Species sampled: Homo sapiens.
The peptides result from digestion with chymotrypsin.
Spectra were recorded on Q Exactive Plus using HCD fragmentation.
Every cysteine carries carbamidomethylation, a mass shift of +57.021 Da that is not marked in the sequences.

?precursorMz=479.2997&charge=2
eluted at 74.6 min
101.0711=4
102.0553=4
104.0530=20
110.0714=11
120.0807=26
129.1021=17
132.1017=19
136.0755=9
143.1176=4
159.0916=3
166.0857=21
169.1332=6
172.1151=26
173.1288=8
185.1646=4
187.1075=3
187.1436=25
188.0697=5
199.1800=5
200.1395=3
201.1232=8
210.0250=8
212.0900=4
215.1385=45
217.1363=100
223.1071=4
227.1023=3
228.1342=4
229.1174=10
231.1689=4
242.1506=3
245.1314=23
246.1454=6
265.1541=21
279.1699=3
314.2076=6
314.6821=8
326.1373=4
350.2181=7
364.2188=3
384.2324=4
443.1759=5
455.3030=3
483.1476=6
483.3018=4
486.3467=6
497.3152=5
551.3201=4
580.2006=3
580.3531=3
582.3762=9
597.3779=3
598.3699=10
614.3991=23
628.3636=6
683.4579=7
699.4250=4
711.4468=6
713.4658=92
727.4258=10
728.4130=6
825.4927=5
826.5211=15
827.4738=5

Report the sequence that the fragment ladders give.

The precursor at m/z 479.2997 with charge 2+ has a neutral mass of 956.585 Da.

Take water plus a proton (19.018) as the start and read the y series from the C-terminus:
y1 132.1017: +113.0839 = L/I
y2 231.1689: +99.0672 = V
y4 486.3467: +255.1778 = possibly R + V (order not shown)
y5 614.3991: +128.0524 = Q
y6 713.4658: +99.0667 = V
Subtracting the last y ion from MH+: 244.13 = possibly F + P, or L/I + M (order not shown)

Beginning at a proton (1.007), read the b ions from the N-terminus:
b2 245.1314: +244.1241 = possibly F + P, or L/I + M (order not shown)
b 628.3636: +383.2322 = a stretch of undetermined residues
b 727.4258: +99.0622 = V
Delta mass, final b ion to full peptide (MH+ minus water): 212.16 = possibly L/I + V (order not shown)

Joining the ladders at b 628.3636 and y 486.3467: 156.11 = R

Sequence with mass gaps: <gap 244.1241>VQRVVL. Read L as L or I.

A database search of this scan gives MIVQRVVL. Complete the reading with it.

The gap of 244.1241 is MI, calculated 244.125.
Whole peptide: calculated 956.584 Da, measured 956.585.

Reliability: 0.99
What each peak is: 132.1017 y1; 231.1689 y2; 486.3467 y4; 614.3991 y5; 713.4658 y6; 245.1314 b2; 628.3636 b5; 314.6821 b5++; 727.4258 b6; 364.2188 b6++; 597.3779 y5-NH3; 217.1363 a2; 200.1395 internal VQ-CO; 228.1342 internal VQ; 384.2324 internal VQR; 483.3018 internal VQRV; 497.3152 internal IVQR; 101.0711 immonium Q; 104.0530 immonium M